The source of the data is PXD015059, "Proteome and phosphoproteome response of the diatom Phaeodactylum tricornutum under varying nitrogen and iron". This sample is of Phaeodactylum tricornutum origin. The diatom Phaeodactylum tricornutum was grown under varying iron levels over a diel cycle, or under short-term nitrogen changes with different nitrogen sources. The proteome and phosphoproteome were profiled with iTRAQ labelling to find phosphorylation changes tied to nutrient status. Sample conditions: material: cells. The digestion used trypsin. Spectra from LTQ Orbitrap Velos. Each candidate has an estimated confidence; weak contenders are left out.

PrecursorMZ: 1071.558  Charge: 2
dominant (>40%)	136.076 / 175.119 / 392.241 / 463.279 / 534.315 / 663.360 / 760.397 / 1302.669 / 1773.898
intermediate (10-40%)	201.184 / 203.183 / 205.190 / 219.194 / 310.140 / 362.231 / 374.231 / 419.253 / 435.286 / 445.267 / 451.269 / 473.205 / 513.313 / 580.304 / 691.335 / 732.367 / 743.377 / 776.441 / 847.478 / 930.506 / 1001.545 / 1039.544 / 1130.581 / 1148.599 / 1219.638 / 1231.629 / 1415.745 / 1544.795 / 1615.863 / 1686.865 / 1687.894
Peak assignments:
  175.119 y1
  451.269 y3
  580.304 y4
  392.241 b1
  463.279 b2
  534.315 b3
  663.360 b4
  776.441 b5
  847.478 b6
  1148.599 b9
  1219.638 b10
  1415.745 b12
  760.397 y6-CH4SO
  1231.629 y11-CH4SO
  1302.669 y12-CH4SO
  1686.865 y16-CH4SO
  445.267 b2-H2O
  930.506 b7-H2O
  1130.581 b9-H2O
  1544.795 b13-H2O
  435.286 a2
  1039.544 parent-CH4SO²⁺
  473.205 int(VPM(ox)E)
  136.076 imm(Y)
Match: (itraq8)-SAAEIATEAAVPM(ox)EYLR
Certainty: 0.99
Close rivals: none
Explained intensity: 67%
Cleavages seen: 12 of 16
Species: Phaeodactylum tricornutum
Neutral mass: 2141.101 Da